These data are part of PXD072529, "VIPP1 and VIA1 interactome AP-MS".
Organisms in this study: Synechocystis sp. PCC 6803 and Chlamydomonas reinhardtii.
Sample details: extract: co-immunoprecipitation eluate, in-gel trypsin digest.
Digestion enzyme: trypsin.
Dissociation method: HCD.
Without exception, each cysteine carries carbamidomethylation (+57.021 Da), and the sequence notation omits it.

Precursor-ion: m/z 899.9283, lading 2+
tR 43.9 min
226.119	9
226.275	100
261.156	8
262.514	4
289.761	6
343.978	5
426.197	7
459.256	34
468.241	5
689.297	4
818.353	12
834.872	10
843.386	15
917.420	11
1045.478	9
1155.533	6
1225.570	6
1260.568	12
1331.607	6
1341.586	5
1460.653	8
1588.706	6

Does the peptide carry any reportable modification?
None to report.

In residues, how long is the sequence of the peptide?
17 residues long.

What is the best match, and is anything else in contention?
LPQEASQQVEDDPTGGK
Confidence: 99%

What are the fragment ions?
  226.119 int PQ
  261.156 y3
  426.197 int PQEA
  459.256 y5
  468.241 b4
  818.353 y8
  834.872 y16-NH3 2+
  843.386 y16 2+
  917.420 y9
  1045.478 y10
  1155.533 y11-H2O
  1225.570 b11
  1260.568 y12
  1331.607 y13
  1460.653 y14
  1588.706 y15